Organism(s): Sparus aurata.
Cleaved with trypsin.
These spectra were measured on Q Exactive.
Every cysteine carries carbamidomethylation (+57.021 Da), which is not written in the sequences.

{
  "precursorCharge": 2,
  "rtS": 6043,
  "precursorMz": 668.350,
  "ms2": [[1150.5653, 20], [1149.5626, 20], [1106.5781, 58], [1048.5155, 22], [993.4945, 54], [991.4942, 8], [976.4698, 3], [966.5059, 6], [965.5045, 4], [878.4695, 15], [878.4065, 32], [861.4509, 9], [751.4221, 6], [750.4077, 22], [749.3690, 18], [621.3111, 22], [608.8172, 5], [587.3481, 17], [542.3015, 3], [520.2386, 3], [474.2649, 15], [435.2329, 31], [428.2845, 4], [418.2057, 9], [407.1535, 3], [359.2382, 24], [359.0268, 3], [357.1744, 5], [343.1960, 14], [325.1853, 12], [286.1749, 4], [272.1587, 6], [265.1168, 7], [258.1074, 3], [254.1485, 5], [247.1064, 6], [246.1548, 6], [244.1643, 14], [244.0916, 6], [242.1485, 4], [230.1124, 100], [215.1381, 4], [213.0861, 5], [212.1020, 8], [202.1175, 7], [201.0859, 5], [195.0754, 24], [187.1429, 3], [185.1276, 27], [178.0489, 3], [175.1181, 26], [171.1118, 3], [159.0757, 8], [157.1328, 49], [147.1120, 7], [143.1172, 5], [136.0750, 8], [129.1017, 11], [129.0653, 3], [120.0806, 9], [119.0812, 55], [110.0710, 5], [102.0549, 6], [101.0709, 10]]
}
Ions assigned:
ion	m/z
y1 +R	175.1181
y2 +A	246.1548
y3 +L	359.2382
y4 +D	474.2649
y5 +I	587.3481
y6 +Y	750.4077
y7 +Q	878.4695
y8 +D	993.4945
y9 +I	1106.5781
b2 +TQ	230.1124
b3 +I	343.1960
y8-NH3	976.4698
y10-H2O^2	608.8172
b2-H2O	212.1020
b2-NH3	213.0861
b3-H2O	325.1853
a2	202.1175
int(LA-CO)	157.1328
int(LA)	185.1276
int(QI)	242.1485
int(DQ)	244.0916
int(QID)	357.1744
int(DQY)	407.1535
int(IDQY)	520.2386
Imm-Q	101.0709
Imm-Y	136.0750
Ranked matches:
#1 TQIDQYIDLAR (0.99)
Elemental formula: C58H94N16O20
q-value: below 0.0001
Organism: Sparus aurata
Measured neutral mass: 1334.685 Da